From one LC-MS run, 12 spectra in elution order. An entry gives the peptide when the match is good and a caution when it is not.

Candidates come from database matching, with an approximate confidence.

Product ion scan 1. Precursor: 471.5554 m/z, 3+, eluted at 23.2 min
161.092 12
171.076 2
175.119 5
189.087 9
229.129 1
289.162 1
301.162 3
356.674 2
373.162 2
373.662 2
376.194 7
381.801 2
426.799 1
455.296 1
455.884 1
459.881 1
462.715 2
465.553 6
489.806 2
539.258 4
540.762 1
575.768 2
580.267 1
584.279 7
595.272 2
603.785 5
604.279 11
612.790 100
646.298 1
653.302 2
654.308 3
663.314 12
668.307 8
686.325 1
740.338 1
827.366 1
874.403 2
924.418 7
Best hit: STGSRPSSNYSNR, 0.99
Modifications: none
Calculated mass: 1411.6440 Da
Share of listed intensity explained: 88%
Explained peaks:
  161.092 a2+
  171.076 b2-H2O+
  175.119 y1+
  189.087 b2+
  289.162 y2+
  301.162 internal GSR
  376.194 y3+
  462.715 y8++
  465.553 prec-H2O+++
  539.258 y4+
  540.762 y9++
  575.768 y10-NH3++
  584.279 y10++
  603.785 y11-H2O++
  604.279 y11-NH3++
  612.790 y11++
  653.302 y5+
  654.308 y12-H2O++
  663.314 y12++
  740.338 y6+
  827.366 y7+
  874.403 b9+
  924.418 y8+

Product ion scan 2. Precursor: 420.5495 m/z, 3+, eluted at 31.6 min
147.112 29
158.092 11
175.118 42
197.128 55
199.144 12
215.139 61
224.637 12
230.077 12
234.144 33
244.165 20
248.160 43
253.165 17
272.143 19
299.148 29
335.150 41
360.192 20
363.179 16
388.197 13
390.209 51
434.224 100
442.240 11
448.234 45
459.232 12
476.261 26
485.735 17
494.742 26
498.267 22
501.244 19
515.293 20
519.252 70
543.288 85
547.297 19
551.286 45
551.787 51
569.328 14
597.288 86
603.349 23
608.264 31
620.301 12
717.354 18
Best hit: [Carbamidomethyl]-TLRDPTETNR, 0.85
Modifications: carbamidomethylation on the N-terminus
Calculated mass: 1258.6266 Da
Share of listed intensity explained: 39%
Explained peaks:
  158.092 y1-NH3+
  175.118 y1+
  244.165 a2+
  272.143 b4++
  390.209 y3+
  485.735 y8-H2O++
  494.742 y8++
  501.244 y4-H2O+
  515.293 a4+
  519.252 y4+
  543.288 b4+
  551.286 y9++
  551.787 y9++ M+1
  620.301 y5+
  717.354 y6+

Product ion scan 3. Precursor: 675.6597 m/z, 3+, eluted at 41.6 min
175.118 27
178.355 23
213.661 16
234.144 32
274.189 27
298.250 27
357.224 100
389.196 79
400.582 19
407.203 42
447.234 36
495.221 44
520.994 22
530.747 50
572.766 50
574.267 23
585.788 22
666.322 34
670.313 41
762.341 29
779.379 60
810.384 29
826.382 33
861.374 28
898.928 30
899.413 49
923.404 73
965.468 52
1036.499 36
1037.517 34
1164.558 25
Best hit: VESHAAEHQASVNAFSNAR, 0.90
Modifications: none
Calculated mass: 2023.9460 Da
Share of listed intensity explained: 37%
Explained peaks:
  175.118 y1+
  447.234 y4+
  495.221 b9++
  530.747 b10++
  574.267 b11++
  762.341 y7-NH3+
  779.379 y7+
  861.374 b8+
  898.928 y17++
  965.468 y9+
  1036.499 y10+
  1164.558 y11+

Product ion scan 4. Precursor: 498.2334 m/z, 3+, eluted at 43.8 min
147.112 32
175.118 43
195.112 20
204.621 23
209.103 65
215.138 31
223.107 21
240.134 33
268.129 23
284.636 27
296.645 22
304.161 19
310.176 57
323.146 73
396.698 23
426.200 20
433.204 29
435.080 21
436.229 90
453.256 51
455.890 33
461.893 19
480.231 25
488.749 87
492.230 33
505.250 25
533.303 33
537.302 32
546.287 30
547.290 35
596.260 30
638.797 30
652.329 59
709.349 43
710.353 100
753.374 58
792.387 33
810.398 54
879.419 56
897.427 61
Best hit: AHNLC[Carbamidomethyl]SGTDNIYK, 0.99
Modifications: carbamidomethylation on C5
Calculated mass: 1491.6776 Da
Share of listed intensity explained: 47%
Explained peaks:
  147.112 y1+
  209.103 b2+
  310.176 y2+
  323.146 b3+
  396.698 y7-H2O++
  436.229 b4+
  492.230 prec-H2O+++
  537.302 y4+
  596.260 b5+
  652.329 y5+
  753.374 y6+
  792.387 y7-H2O+
  810.398 y7+
  879.419 y8-H2O+
  897.427 y8+

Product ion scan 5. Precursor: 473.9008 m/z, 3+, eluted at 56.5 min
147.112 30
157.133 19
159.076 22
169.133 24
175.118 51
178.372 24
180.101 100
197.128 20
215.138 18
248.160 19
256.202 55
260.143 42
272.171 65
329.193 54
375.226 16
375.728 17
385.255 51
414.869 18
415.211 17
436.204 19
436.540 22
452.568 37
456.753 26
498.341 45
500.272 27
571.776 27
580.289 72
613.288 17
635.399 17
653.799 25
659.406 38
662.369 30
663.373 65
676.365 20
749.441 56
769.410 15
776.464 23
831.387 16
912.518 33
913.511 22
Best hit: LM[Oxidation]C[Carbamidomethyl]SYGGHILPR, 0.99
Modifications: oxidation on M2 and carbamidomethylation on C3
Calculated mass: 1418.6799 Da
Share of listed intensity explained: 46%
Explained peaks:
  175.118 y1+
  197.128 b2-CH4SO+
  272.171 y2+
  375.226 y7++
  385.255 y3+
  436.204 y11+++
  436.540 y11+++ M+1
  452.568 prec-CH4SO+++
  456.753 y8++
  498.341 y4+
  500.272 y9++
  571.776 y10-NH3++
  580.289 y10++
  635.399 y5+
  653.799 y11++
  749.441 y7+
  912.518 y8+

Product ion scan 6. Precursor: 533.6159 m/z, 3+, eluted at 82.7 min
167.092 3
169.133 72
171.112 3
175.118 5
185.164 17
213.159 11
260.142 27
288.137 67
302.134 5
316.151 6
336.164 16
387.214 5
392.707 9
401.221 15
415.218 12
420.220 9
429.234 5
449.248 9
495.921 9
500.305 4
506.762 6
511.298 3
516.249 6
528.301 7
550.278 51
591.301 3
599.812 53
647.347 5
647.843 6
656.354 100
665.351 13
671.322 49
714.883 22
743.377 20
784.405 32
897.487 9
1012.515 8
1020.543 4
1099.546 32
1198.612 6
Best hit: [Carbamyl]-LMLVSDILHNSSAR, 0.70; or [Carbamyl]-LMLVSDIIHNSSAR, 0.10
The sequence fits with Ile and with Leu.
Explained peaks (best match):
  175.118 y1+
  185.164 internal LV-CO
  213.159 internal LV
  260.142 a2+
  288.137 b2+
  302.134 internal VSD
  316.151 internal SDI
  336.164 y6++
  392.707 y7++
  401.221 b3+
  415.218 internal LVSD
  420.220 y4+
  429.234 internal SDIL
  449.248 y8++
  506.762 y9++
  516.249 y5-H2O+
  550.278 y10++
  591.301 y11-NH3++
  599.812 y11++
  647.347 y12-H2O++
  647.843 y12-NH3++
  656.354 y12++
  671.322 y6+
  784.405 y7+
  897.487 y8+
  1012.515 y9+
  1099.546 y10+
  1198.612 y11+

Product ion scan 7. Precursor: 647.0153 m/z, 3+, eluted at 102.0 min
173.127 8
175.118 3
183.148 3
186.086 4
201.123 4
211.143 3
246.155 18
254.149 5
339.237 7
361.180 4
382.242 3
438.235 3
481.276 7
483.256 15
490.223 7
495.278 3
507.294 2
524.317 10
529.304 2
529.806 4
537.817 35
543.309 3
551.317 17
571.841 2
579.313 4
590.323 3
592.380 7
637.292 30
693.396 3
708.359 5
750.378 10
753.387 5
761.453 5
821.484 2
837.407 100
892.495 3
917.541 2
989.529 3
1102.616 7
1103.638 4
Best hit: GQKPLPGTD[Dehydrated]IISLFEDAR, 0.65; or GQKPLPGT[Dehydrated]DIISLFEDAR, 0.20
The site of the modification is ambiguous.
Explained peaks (best match):
  173.127 internal IS-CO
  175.118 y1+
  183.148 internal PL-CO
  186.086 b2+
  201.123 internal IS
  211.143 internal PL
  246.155 y2+
  254.149 b5-NH3++
  339.237 internal KPL
  361.180 y3+
  490.223 y4+
  507.294 b5-NH3+
  524.317 b5+
  579.313 internal PGTD[Dehydrated]II
  637.292 y5+
  708.359 y13++
  750.378 y6+
  837.407 y7+
  989.529 b10+
  1102.616 b11+

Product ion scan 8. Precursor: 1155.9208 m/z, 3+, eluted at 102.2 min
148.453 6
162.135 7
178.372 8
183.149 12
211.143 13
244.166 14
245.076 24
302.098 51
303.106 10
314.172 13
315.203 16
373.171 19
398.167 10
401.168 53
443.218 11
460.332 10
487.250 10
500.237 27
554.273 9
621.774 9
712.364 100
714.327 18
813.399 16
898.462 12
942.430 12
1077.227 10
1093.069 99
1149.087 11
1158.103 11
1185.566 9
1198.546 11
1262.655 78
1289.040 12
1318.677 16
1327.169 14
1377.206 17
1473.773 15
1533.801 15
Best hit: DEGVVVDVEPIEPPTQISH[Carbamidomethyl]NEILSVPQGDAPK, 0.25; or DEGVVVDVEPIEPPTQISHNE[Carbamidomethyl]ILSVPQGDAPK, 0.05
The site of the modification is ambiguous.
Explained peaks (best match):
  183.149 internal PI-CO
  211.143 internal PI
  244.166 y2+
  245.076 b2+
  302.098 b3+
  314.172 internal VVD
  315.203 y3+
  373.171 a4+
  398.167 internal PQGD
  401.168 b4+
  487.250 y5+
  500.237 b5+
  712.364 y7+
  714.327 b7+
  813.399 b8+
  898.462 y9+
  942.430 b9+
  1093.069 y20++
  1149.087 y21-NH3++
  1262.655 y23++
  1318.677 y24-NH3++
  1327.169 y24++

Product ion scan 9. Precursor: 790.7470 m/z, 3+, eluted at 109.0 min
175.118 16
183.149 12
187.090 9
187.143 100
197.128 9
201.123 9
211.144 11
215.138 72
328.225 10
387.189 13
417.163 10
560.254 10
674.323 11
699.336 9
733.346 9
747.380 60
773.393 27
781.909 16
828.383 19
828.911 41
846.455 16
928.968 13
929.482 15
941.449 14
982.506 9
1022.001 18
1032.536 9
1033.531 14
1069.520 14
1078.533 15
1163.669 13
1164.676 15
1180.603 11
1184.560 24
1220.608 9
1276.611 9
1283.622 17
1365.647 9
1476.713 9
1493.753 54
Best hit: TLLGESLYPLVDQIESEH[Carbamidomethyl]AAK, 0.55; or TLLGESLYPLVDQIESE[Carbamidomethyl]HAAK, 0.15
The site of the modification is ambiguous.
Explained peaks (best match):
  183.149 internal PL-CO
  187.143 a2+
  197.128 b2-H2O+
  201.123 y2-NH3+
  211.144 internal PL
  215.138 b2+
  328.225 b3+
  387.189 internal LGES
  699.336 y6+
  747.380 y13++
  828.383 y7+
  828.911 y14++
  928.968 y16++
  1022.001 y18++
  1069.520 y9+
  1078.533 y19++
  1184.560 y10+
  1283.622 y11+
  1476.713 y13-NH3+
  1493.753 y13+

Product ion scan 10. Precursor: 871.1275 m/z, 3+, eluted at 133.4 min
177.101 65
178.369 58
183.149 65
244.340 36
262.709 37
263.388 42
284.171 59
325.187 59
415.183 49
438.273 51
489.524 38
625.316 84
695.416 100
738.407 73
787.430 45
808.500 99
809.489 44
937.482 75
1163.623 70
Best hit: EGLDPLLADDPDDPLNIIIANIHK, 0.90
Modifications: none
Calculated mass: 2610.3541 Da
Share of listed intensity explained: 52%
Explained peaks:
  284.171 y2+
  325.187 internal PLN
  415.183 b4+
  625.316 b6+
  695.416 y6+
  738.407 b7+
  808.500 y7+
  937.482 y17++

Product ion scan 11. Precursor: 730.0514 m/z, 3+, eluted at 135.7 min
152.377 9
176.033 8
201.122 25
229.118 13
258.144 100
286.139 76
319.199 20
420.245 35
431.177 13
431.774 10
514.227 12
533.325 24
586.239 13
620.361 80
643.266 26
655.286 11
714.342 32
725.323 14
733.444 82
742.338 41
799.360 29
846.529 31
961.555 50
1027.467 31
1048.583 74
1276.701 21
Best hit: [Carbamidomethyl]-DIGQDGVGLDLSDILSLTATK, 0.40; or DIGQD[Carbamidomethyl]GVGLDLSDILSLTATK, 0.30
The site of the modification is ambiguous.
Explained peaks (best match):
  201.122 internal LS
  229.118 internal LD
  258.144 a2+
  286.139 b2+
  319.199 y3+
  420.245 y4+
  431.177 internal DLSD
  533.325 y5+
  586.239 b5+
  620.361 y6+
  643.266 b6+
  714.342 a7+
  733.444 y7+
  742.338 b7+
  799.360 b8+
  846.529 y8+
  961.555 y9+
  1027.467 b10+
  1048.583 y10+
  1276.701 y12+

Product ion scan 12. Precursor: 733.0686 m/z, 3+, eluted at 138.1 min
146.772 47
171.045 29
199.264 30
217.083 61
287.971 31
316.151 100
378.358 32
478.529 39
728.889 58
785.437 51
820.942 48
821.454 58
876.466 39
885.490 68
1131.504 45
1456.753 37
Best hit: TDVIQALGGVEGILEH[Carbamidomethyl]TLFK, 0.25; or TDVIQALGGVEGILE[Carbamidomethyl]HTLFK, 0.05; or TDVIQALGGVE[Carbamidomethyl]GILEHTLFK, 0.05
The site of the modification is ambiguous.
Explained peaks (best match):
  217.083 b2+
  316.151 b3+
  728.889 y13++
  785.437 y14++
  820.942 y15++
  876.466 y16-NH3++
  1456.753 y13+

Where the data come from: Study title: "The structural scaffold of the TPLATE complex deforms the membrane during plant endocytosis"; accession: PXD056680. Origin (species): Arabidopsis thaliana. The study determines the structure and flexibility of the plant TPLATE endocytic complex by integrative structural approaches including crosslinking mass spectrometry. The digest was prepared with trypsin.